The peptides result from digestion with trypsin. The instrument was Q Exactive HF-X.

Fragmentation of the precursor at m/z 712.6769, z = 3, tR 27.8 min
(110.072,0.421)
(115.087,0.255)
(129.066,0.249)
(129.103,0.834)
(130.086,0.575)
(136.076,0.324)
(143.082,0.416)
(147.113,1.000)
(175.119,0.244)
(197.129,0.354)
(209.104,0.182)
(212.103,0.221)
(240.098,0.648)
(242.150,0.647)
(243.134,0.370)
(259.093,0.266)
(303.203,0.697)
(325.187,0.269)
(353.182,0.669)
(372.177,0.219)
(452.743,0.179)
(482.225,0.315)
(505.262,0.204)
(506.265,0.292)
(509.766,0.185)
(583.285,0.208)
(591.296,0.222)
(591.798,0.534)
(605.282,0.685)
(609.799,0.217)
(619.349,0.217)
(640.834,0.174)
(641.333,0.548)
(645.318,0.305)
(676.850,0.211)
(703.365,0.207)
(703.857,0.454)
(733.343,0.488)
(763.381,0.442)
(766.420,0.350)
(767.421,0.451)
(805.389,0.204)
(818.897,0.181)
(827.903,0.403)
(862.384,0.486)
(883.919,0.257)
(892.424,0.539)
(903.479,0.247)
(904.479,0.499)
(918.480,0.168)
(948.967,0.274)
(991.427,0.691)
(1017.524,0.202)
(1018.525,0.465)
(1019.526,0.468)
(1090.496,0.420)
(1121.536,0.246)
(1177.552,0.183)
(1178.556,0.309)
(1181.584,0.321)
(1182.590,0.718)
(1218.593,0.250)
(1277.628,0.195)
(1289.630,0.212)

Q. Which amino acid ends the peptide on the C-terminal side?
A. Arginine [R].

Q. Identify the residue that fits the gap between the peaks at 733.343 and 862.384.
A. Gap: 129.041 | Match: glutamate (E) | Residue mass: 129.043

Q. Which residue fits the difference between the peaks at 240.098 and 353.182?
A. Gap 113.084: leucine or isoleucine (L/I), residue mass 113.084.

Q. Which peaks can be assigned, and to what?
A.
175.119	y1 +R
605.282	y5
733.343	y6 +Q
862.384	y7 +E
991.427	y8 +E
1090.496	y9 +V
1218.593	y10 +K
609.799	y10(2+)
1289.630	y11 +A
645.318	y11(2+)
763.381	y13(2+) +VH
827.903	y14(2+) +E
892.424	y15(2+) +E
948.967	y16(2+) +L
240.098	b2 +(pyro)-QQ
353.182	b3 +L
482.225	b4 +E
818.897	y14-H2O(2+)
883.919	y15-NH3(2+)
212.103	a2
325.187	a3
372.177	LEE internal
110.072	imm(H)

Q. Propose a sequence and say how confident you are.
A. (pyro)-QQLEEVHAKVEEQGNQMR [high, 99%]

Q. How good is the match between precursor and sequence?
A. With a calculated m/z of 712.6761, the error comes to +1.1 ppm.

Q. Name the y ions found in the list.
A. y1, y5, y6, y7, y8, y9, y10, y11, y13, y14, y15 and y16.